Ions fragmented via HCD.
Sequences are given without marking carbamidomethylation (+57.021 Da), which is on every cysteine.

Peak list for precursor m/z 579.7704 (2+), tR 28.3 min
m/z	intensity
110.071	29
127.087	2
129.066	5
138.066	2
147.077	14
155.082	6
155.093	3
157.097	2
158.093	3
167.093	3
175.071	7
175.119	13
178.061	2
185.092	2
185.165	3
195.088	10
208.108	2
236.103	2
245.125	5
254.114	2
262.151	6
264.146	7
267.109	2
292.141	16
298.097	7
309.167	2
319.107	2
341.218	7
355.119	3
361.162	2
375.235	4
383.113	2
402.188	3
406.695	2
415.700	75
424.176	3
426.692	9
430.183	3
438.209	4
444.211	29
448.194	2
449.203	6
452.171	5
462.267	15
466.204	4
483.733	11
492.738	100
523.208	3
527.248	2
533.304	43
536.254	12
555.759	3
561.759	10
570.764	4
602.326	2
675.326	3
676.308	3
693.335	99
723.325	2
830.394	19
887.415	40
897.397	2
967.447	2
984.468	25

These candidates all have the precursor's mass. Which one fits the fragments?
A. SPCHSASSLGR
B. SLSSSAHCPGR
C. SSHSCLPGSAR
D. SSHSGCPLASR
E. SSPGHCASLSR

E, namely SSPGHCASLSR.

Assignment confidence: very strong, 99%
Annotation:
- imm H, 110.071
- internal-PG-CO, 127.087
- a2, 147.077
- internal-PG, 155.082
- internal-SP-CO, 157.097
- y1-NH3, 158.093
- internal-GH-CO, 167.093
- b2, 175.071
- y1, 175.119
- internal-SP, 185.092
- internal-GH, 195.088
- y2-NH3, 245.125
- b3-H2O, 254.114
- y2, 262.151
- internal-PGH, 292.141
- internal-HC, 298.097
- internal-CAS, 319.107
- internal-GHC, 355.119
- y3, 375.235
- y7-H2O++, 406.695
- y7++, 415.700
- a5, 438.209
- y8++, 444.211
- b5-H2O, 448.194
- b9++, 449.203
- internal-PGHC, 452.171
- y4, 462.267
- b5, 466.204
- y9-H2O++, 483.733
- y9++, 492.738
- internal-PGHCA, 523.208
- y10-H2O++, 527.248
- y5, 533.304
- y10++, 536.254
- precursor-H2O++, 570.764
- y6-H2O, 675.326
- y6-NH3, 676.308
- y6, 693.335
- y7, 830.394
- y8, 887.415
- b9, 897.397
- y9-NH3, 967.447
- y9, 984.468